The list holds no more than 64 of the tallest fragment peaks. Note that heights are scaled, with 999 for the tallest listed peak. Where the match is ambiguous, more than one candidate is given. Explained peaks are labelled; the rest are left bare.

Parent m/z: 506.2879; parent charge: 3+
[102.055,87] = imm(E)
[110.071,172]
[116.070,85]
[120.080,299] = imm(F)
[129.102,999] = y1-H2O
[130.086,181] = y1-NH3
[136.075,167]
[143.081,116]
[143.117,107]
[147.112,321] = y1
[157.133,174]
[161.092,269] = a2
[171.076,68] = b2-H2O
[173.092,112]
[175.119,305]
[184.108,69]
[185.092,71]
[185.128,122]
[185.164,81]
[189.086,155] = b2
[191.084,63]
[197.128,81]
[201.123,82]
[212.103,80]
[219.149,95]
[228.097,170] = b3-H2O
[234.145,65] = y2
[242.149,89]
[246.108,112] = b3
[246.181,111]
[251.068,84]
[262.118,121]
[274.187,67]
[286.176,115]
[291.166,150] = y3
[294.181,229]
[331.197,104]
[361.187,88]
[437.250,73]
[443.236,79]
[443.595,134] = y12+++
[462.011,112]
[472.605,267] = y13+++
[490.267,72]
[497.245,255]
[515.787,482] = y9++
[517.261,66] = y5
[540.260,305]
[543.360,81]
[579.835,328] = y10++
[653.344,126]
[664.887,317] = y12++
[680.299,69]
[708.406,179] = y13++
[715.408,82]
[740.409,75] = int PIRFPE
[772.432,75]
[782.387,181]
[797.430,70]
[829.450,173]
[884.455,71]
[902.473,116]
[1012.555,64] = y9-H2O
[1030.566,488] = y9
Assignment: TSGIKPIRFPEGSK - 0.99
Calculated mass: 1515.8409 Da
Share of listed intensity explained: 52%
Measured neutral mass: 1515.842 Da
Cleavage: one end was not made by the enzyme

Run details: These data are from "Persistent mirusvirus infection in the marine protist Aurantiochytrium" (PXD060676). Conditions of this sample: organism: Aurantiochytrium limacinum; strain: ATCC MYA-1381. Proteins were cut into peptides with trypsin. Fragmentation by HCD; spectra measured on Orbitrap Fusion Lumos.